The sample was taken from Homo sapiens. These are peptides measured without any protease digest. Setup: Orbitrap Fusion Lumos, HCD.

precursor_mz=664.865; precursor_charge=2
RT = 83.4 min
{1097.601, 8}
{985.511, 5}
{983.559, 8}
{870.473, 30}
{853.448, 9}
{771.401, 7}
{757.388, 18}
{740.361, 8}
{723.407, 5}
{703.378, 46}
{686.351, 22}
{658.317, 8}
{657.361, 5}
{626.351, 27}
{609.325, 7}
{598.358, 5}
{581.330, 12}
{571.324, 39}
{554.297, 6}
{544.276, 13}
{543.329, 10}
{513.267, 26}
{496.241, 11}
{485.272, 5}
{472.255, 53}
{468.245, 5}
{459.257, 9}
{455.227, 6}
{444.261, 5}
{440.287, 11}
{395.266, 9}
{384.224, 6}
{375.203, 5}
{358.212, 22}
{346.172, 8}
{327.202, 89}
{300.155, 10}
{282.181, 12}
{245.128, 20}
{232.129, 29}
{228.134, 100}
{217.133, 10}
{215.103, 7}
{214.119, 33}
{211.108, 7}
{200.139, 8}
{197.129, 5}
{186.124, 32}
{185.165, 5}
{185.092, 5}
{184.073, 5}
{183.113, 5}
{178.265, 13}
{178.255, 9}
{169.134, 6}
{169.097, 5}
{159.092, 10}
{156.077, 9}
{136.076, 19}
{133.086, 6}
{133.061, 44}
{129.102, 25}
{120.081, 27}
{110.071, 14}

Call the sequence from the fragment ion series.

The precursor, m/z 664.865 with charge state 2+, has neutral mass 1327.715 Da.

We read the y series from the C-terminus, starting from water plus a proton (19.018):
y1 133.061: +114.043 = N
y2 232.129: +99.068 = V
y3 346.172: +114.043 = N
y4 459.257: +113.085 = L/I
y6 703.378: +244.121 = tentatively F + P, or L/I + M, order unknown
Taking the last y ion from MH+ leaves 625.34 = unidentified residues

b-ion series, N-terminus onward, starting at 1.007 (a proton):
b2 228.134: +227.127 = tentatively A + R, or L/I + N, or Q + V, order unknown
b3 327.202: +99.068 = V
b4 440.287: +113.085 = L/I
b? 626.351: +186.064 = tentatively W, or A + D, or E + G, order unknown
b? 723.407: +97.056 = P
b? 870.473: +147.066 = F
b? 983.559: +113.086 = L/I
b? 1097.601: +114.042 = N
End of the b ladder to MH+ - H2O: 213.11 = tentatively G + R, or N + V, order unknown

Result: [227.127]VL[186.064]PFLNVN, incomplete where a mass is shown. Mass does not tell L from I, so L stands for either.

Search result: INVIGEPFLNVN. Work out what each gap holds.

IN accounts for the 227.127 gap (calc. 227.127).
GE accounts for the 186.064 gap (calc. 186.064).
Its calculated mass is 1327.714 Da, and the precursor gives 1327.715.

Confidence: near certain, 99%
What each peak is: 120.081 -> imm. F; 133.061 -> y1; 200.139 -> a2; 211.108 -> b2-NH3; 214.119 -> y2-H2O; 215.103 -> y2-NH3; 217.133 -> internal-PF-CO; 228.134 -> b2; 232.129 -> y2; 245.128 -> internal-PF; 300.155 -> internal-IGE; 327.202 -> b3; 346.172 -> y3; 358.212 -> internal-PFL; 375.203 -> internal-FLN; 384.224 -> internal-NVIG; 440.287 -> b4; 459.257 -> y4; 472.255 -> internal-PFLN; 571.324 -> internal-PFLNV; 598.358 -> a6; 609.325 -> b6-NH3; 626.351 -> b6; 686.351 -> y6-NH3; 703.378 -> y6; 723.407 -> b7; 853.448 -> b8-NH3; 870.473 -> b8; 983.559 -> b9; 1097.601 -> b10